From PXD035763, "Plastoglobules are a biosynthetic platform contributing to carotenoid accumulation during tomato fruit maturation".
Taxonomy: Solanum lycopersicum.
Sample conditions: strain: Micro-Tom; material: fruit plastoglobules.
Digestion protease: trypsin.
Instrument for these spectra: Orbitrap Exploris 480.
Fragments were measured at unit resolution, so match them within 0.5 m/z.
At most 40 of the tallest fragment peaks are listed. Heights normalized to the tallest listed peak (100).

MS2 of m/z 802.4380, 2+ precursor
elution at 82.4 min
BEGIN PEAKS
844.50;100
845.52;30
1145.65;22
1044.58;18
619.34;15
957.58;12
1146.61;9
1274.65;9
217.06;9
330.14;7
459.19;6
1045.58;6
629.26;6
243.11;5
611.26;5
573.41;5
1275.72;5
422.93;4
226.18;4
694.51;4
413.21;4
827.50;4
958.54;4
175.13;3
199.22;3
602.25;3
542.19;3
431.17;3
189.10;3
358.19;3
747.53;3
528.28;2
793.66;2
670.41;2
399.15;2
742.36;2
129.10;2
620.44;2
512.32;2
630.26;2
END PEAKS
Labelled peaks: 175.13 = y1, 619.34 = y5, 747.53 = y6, 844.50 = y7, 422.93 = y7++, 957.58 = y8, 1044.58 = y9, 1145.65 = y10, 573.41 = y10++, 1274.65 = y11, 694.51 = y12++, 217.06 = b2, 330.14 = b3, 459.19 = b4, 602.25 = y5-NH3, 827.50 = y7-NH3, 542.19 = b5-H2O, 629.26 = b6-H2O, 742.36 = b7-H2O, 189.10 = a2, 431.17 = a4, 620.44 = y5 isotope, 845.52 = y7 isotope, 958.54 = y8 isotope, 1045.58 = y9 isotope, 1146.61 = y10 isotope, 1275.72 = y11 isotope
Possible sequences:
#1 TDLETSIPKPYLAR - near certain
Formula: C72H118N18O23
Calculated mass: 1602.8617 Da
Bonds covered: 9 of 13
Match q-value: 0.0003
Protein: Caleosin (LOC101244941, A0A3Q7JD10)
Taxon: Solanum lycopersicum
Residues the ladder does not order: T1-D2, P10-A13